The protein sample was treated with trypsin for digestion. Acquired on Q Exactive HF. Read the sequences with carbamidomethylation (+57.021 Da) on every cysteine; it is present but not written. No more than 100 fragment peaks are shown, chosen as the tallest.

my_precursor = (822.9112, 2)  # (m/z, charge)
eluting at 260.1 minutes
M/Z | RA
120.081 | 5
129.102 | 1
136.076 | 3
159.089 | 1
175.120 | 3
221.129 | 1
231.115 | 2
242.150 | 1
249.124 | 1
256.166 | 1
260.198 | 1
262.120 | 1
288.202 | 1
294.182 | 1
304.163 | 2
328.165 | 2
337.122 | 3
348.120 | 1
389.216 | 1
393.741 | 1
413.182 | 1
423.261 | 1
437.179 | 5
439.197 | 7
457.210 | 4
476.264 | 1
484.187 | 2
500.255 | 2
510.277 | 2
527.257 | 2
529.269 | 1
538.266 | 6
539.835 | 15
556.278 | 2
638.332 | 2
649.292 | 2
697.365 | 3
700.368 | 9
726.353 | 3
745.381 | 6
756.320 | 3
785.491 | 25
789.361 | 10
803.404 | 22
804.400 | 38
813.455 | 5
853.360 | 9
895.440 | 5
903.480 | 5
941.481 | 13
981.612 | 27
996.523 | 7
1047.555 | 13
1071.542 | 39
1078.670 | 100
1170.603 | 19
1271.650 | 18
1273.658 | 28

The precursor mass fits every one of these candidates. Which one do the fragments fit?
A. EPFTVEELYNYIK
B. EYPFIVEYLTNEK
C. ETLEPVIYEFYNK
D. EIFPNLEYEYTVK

EPFTVEELYNYIK, listed as A.

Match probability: 99%
Identified fragments:
mz,ion
260.198,y2+
423.261,y3+
700.368,y5+
813.455,y6+
1071.542,y8+
1170.603,y9+
1271.650,y10+
129.102,y1-H2O+
527.257,y8-H2O++
457.210,b4-H2O+
556.278,b5-H2O+
120.081,immonium F
136.076,immonium Y